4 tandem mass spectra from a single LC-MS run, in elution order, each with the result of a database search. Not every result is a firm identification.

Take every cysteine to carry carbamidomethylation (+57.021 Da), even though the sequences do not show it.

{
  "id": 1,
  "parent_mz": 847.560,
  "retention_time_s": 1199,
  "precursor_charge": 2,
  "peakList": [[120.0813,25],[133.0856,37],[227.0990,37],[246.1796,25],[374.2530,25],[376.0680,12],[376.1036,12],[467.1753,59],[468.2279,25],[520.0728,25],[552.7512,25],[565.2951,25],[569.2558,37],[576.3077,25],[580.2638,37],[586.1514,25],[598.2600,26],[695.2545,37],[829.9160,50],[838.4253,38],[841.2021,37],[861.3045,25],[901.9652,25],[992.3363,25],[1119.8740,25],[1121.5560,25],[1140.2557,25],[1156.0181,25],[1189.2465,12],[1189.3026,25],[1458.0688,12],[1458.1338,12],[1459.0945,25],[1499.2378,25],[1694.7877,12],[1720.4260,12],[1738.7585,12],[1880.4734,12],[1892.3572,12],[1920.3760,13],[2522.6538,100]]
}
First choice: no peptide assigned

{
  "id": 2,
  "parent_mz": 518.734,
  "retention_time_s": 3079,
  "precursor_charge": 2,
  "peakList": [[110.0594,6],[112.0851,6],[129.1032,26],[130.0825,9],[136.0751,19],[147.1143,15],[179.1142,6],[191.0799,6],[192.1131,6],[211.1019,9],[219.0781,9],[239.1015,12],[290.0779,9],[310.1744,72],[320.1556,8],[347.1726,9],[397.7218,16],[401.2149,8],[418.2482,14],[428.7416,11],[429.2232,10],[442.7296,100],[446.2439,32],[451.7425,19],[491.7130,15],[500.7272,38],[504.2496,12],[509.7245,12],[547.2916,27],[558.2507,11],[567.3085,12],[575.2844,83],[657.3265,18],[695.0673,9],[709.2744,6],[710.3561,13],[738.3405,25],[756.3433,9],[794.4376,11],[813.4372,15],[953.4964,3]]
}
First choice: no peptide assigned

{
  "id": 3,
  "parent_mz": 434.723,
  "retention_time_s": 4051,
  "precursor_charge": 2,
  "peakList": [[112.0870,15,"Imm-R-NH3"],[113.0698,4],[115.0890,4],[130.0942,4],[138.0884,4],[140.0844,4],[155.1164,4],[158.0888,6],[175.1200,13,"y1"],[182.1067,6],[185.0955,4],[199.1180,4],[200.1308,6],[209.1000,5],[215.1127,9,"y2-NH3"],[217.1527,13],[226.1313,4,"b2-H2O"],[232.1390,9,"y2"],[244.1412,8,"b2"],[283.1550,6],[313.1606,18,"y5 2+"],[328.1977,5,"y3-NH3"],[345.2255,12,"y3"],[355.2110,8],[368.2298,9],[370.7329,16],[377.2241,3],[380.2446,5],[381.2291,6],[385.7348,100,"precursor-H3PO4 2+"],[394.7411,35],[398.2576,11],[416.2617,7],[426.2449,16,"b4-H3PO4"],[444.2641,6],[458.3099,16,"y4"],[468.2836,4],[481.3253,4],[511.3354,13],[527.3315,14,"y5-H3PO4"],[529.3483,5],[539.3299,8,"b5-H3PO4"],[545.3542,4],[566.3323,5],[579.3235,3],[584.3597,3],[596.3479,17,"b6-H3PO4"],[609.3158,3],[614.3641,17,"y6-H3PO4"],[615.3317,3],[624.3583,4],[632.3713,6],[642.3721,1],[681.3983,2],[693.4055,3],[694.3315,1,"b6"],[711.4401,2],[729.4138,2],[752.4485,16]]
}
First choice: RSS(ph)IIGR
Reliability: 75%
Other contenders: RS(ph)SIIGR [15%]; RSS(ph)LLGR [5%]

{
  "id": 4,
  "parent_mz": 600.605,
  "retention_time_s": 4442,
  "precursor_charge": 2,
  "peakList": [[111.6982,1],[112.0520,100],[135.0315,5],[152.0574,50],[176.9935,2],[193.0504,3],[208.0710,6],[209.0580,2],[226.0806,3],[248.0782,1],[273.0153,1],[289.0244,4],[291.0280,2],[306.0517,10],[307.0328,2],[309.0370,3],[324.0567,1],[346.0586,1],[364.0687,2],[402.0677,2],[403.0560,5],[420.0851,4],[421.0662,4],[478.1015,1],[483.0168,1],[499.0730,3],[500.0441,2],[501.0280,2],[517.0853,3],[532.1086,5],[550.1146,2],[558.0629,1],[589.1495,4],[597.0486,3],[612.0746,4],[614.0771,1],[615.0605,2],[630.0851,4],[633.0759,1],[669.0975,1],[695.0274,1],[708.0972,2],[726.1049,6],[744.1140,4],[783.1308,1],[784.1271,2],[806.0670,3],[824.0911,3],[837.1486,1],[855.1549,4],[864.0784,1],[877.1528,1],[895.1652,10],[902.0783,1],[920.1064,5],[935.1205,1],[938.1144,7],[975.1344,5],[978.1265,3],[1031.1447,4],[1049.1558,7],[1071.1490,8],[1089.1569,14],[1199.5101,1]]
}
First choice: none found

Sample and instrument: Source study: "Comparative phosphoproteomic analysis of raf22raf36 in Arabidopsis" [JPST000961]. Organism of origin: Arabidopsis thaliana. The study examines how the Raf-like kinases Raf36 and Raf22, which act downstream of SnRK2 kinases, shape abscisic acid (ABA) signalling in Arabidopsis. Phosphoproteomes of wild-type and raf22raf36-1 double mutant plants were compared to find proteins phosphorylated downstream of these kinases. Peptides were generated by digestion with trypsin. Note that the instrument was TripleTOF 5600.